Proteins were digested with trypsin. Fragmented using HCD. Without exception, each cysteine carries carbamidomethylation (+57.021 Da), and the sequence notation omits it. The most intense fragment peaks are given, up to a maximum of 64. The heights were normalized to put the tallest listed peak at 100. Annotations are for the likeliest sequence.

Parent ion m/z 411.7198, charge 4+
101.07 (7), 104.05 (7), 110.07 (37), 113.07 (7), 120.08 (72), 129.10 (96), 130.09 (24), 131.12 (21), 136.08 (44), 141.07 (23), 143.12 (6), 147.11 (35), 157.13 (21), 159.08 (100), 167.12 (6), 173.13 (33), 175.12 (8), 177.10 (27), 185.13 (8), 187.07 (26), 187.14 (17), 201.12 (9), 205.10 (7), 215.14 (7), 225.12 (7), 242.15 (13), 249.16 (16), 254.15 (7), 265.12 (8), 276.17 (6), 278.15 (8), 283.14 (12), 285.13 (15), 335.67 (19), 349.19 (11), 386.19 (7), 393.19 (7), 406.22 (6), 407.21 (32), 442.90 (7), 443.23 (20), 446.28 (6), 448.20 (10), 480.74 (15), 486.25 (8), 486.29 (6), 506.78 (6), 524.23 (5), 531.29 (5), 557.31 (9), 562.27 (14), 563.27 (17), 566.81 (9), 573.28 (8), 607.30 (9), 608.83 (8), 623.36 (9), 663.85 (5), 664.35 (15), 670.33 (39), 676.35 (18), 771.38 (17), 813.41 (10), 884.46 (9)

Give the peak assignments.
immonium Q 101.07; immonium M 104.05; immonium H 110.07; immonium F 120.08; y1-H2O 129.10; y1-NH3 130.09; y1 147.11; internal AL-CO 157.13; a2 159.08; internal GF-CO 177.10; internal AL 185.13; b2 187.07; internal IT-CO 187.14; internal GF 205.10; internal IT 215.14; internal LQ 242.15; internal FK 276.17; y2 278.15; y6²⁺ 335.67; y3 349.19; y7²⁺ 386.19; internal PSHA 393.19; y11³⁺ 406.22; internal GFKI 446.28; y4 486.25; y9²⁺ 506.78; internal PSHAM 524.23; y5 573.28; y11²⁺ 608.83; y12-H2O²⁺ 663.85; y12-NH3²⁺ 664.35; y6 670.33; y7 771.38; y8 884.46

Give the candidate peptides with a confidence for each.
DALQGFKITPSHAMK
Estimated probability: 99%